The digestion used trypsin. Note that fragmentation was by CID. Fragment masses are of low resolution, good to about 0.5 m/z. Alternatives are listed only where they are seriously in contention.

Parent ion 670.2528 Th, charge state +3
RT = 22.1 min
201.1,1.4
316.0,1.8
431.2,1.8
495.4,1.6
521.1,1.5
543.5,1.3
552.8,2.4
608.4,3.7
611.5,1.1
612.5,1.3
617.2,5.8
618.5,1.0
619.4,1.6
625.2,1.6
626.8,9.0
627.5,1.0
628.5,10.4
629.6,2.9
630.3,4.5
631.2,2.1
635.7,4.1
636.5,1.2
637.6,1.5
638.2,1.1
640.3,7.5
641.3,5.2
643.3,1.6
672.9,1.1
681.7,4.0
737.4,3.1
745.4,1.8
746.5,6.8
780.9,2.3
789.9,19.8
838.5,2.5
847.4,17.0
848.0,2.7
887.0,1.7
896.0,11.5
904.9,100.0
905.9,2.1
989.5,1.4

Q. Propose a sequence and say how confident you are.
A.
* SLDDSEEEDDEDSGHSSR (99%)

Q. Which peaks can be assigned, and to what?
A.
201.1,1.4 ?
316.0,1.8 ?
431.2,1.8 ?
495.4,1.6 ?
521.1,1.5 ?
543.5,1.3 ?
552.8,2.4 y10++
608.4,3.7 y11-H2O++
611.5,1.1 ?
612.5,1.3 ?
617.2,5.8 y11++
618.5,1.0 ?
619.4,1.6 ?
625.2,1.6 ?
626.8,9.0 ?
627.5,1.0 ?
628.5,10.4 ?
629.6,2.9 ?
630.3,4.5 y6+
631.2,2.1 y6+ iso1
635.7,4.1 ?
636.5,1.2 ?
637.6,1.5 ?
638.2,1.1 ?
640.3,7.5 ?
641.3,5.2 ?
643.3,1.6 ?
672.9,1.1 ?
681.7,4.0 ?
737.4,3.1 y13-H2O++
745.4,1.8 ?
746.5,6.8 y13++
780.9,2.3 y14-H2O++
789.9,19.8 y14++
838.5,2.5 y15-H2O++
847.4,17.0 y15++
848.0,2.7 ?
887.0,1.7 ?
896.0,11.5 y16-H2O++
904.9,100.0 y16++
905.9,2.1 ?
989.5,1.4 ?

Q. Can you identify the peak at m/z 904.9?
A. m/z 904.9 corresponds to y16++, i.e. the last 16 residues (DDSEEEDDEDSGHSSR), charge 2+.

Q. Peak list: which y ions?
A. y6, y10, y11, y13, y14, y15 and y16.

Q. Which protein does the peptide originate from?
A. Polycystin-2 (Pkd2, O35245, Mus musculus), residues 806 to 823 (not unique: other genes encoding it, 1).

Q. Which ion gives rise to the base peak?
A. The peak at m/z 904.9 is assigned to y16++, which represents the last 16 residues (DDSEEEDDEDSGHSSR), charge 2+.